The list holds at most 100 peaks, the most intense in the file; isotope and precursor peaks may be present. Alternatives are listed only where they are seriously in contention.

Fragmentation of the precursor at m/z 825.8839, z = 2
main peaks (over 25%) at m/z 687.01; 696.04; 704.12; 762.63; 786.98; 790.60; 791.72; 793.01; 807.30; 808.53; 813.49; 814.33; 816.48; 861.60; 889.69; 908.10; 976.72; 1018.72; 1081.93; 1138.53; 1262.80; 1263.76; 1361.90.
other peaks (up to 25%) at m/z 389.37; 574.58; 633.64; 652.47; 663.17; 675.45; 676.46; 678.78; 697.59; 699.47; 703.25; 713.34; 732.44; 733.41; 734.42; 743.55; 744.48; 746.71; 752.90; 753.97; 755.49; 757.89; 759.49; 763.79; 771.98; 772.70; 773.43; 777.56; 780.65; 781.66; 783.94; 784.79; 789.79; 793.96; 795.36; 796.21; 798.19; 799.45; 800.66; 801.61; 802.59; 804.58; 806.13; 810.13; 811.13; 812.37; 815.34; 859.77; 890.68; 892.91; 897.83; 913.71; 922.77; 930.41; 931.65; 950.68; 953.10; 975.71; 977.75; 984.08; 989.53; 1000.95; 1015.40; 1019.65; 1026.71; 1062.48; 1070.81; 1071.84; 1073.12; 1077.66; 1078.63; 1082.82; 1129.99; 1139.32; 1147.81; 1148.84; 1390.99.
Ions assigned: y6 at 675.45; y7 at 790.60; y8 at 889.69; y9 at 1018.72; y10 at 1147.81; y11 at 1262.80; y12^2 at 696.04; b5 at 633.64; b6 at 762.63; b7 at 861.60; b8 at 976.72; b9 at 1077.66; b12 at 1361.90; b6-H2O at 744.48; y3 or b3 at 389.37; y5 or y10^2 at 574.58; b6 M+1 at 763.79; y7 M+1 at 791.72; y8 M+1 at 890.68; b8 M+1 at 977.75; y9 M+1 at 1019.65; y10 M+1 at 1148.84; y11 M+1 at 1263.76
Proposed peptide: FLQDEEVDTNAVDR
Confidence: 0.99
Lower-ranked matches: n/a
Calculated mass: 1649.7533 Da | Mass error: -0.0 ppm | Bonds covered: 9 of 13

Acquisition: The sample comes from Selaginella moellendorffii. The sample: run type: fraction series; material: green tissue; extract: native protein extract, size exclusion chromatography; fraction: SEC fraction 05. Proteolysis was carried out with trypsin. The mass spectrometer was Orbitrap Fusion Lumos. Low-resolution MS/MS; allow 0.5 m/z on fragment masses.